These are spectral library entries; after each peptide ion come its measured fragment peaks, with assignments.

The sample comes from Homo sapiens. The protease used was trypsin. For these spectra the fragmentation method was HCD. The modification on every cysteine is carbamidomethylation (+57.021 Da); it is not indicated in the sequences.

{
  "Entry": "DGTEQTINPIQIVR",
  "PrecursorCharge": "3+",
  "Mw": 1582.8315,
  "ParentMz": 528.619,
  "mzs": [101.071,110.072,120.081,129.102,130.086,136.076,147.113,175.119,183.149,185.128,187.144,204.135,211.144,212.103,213.087,228.098,242.149,256.092,257.161,274.187,339.203,385.135,387.271,429.245,486.268,497.319,498.305,515.330,543.288,585.343,596.230,614.241,628.415,656.371,684.415,686.421,725.467,831.482,839.509,850.478],
  "intensities": [0.101,0.078,0.554,0.223,0.095,0.213,0.121,0.379,0.273,0.084,0.089,0.099,0.126,0.104,0.085,0.086,0.078,0.110,0.099,0.094,0.092,0.096,0.157,0.138,0.126,0.137,0.156,1.000,0.337,0.093,0.082,0.139,0.173,0.176,0.166,0.117,0.542,0.104,0.273,0.106],
  "ann": ["imm(Q)","","","","","","","y1","int(PI-28)","","","","int(PI)","int(NP)","","","int(IQ)","b3-18","y2-17","y2","int(PIQ)","b4-18","y3","","","y4-18","y4-17","y4","","","","b6-18","y5","","","","y6","","y7",""]
}
Confidence: 99%

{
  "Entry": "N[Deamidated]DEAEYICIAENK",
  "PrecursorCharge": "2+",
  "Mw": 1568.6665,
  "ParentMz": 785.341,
  "mzs": [129.102,130.050,136.076,147.113,158.045,185.056,201.087,203.067,226.119,231.062,244.130,245.077,246.127,261.156,274.122,293.114,316.114,330.131,332.109,342.094,345.160,360.104,364.151,372.188,385.136,390.199,413.131,431.141,437.186,461.236,474.202,542.173,560.184,574.320,723.249,734.351,847.435,1010.499,1139.542,1210.581],
  "intensities": [0.177,0.108,0.158,0.098,0.220,0.437,0.236,0.248,0.094,1.000,0.140,0.148,0.211,0.506,0.350,0.098,0.134,0.104,0.113,0.266,0.216,0.647,0.121,0.263,0.157,0.222,0.141,0.336,0.275,0.715,0.163,0.095,0.201,0.231,0.106,0.683,0.394,0.396,0.214,0.142],
  "ann": ["y1-18","","imm(Y)","y1","","","int(EA)","a2","","b2","y2-17","int(DE)","int(IC-28)","y2","int(IC)","int(EY)","int(DEA)","int(EAE)","a3","b3-18","int(CIA)","b3","int(AEY)","y3-18","","y3","b4-18","b4","int(YIC)","y4","int(CIAE)","b5-18","b5","y5","b6","y6","y7","y8","y9","y10"]
}
Confidence: 99%

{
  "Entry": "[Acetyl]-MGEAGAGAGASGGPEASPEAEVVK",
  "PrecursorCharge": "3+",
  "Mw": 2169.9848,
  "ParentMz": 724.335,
  "mzs": [102.055,109.102,123.117,129.102,146.064,147.113,159.092,165.164,174.058,186.087,187.071,231.080,235.119,258.109,263.131,279.126,281.142,299.172,340.162,360.122,427.182,431.160,453.247,488.181,514.286,542.236,559.218,578.299,585.756,616.242,714.360,771.425,858.457,929.494,1050.547,1147.610,1148.520,1155.588,1269.637,1356.667],
  "intensities": [0.130,0.574,0.154,0.133,0.166,0.166,0.176,0.401,0.266,0.246,0.639,0.235,0.122,0.202,0.111,0.225,0.534,0.165,0.205,0.443,0.134,0.260,0.109,0.403,0.119,0.148,0.150,0.288,0.166,0.111,0.511,0.544,0.366,0.217,0.620,0.144,1.000,0.261,0.124,0.119],
  "ann": ["imm(E)","","","y1-18","a1","y1","","","b1","int(GAG)","int(GE)","b2","","int(GEA)","","","","","","b3","int(PEAE)","b4","","b5","","","b6","y11^2+","","b7","y15^2+","y7","y8","y9","","","","y11","y13","y14"]
}
Confidence: 99%

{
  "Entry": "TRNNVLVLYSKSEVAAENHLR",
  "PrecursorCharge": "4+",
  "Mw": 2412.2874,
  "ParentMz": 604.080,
  "mzs": [101.071,110.072,115.087,120.081,129.102,130.086,136.076,143.081,147.113,175.119,183.113,185.165,201.123,213.087,215.139,216.134,276.065,279.161,288.203,486.241,500.775,539.305,557.316,565.300,565.799,585.310,668.346,670.404,671.337,673.365,698.394,721.862,739.383,784.431,797.463,810.418,820.428,909.493,910.546,1125.562],
  "intensities": [0.126,0.247,0.251,0.296,1.000,0.125,0.484,0.206,0.134,0.408,0.119,0.127,0.120,0.135,0.143,0.156,0.132,0.220,0.134,0.383,0.148,0.176,0.152,0.152,0.154,0.436,0.165,0.111,0.111,0.176,0.428,0.163,0.236,0.258,0.301,0.370,0.131,0.201,0.158,0.261],
  "ann": ["","imm(H)","int(AA-28)","","","","imm(Y)","int(AA)","","y1","","","","","","int(SK)","","","y2","b4","","y4","a5","","","b5","y5","a6","","","b6","","y6","","b7","y7","","y8","b8","y10"]
}
Confidence: 99%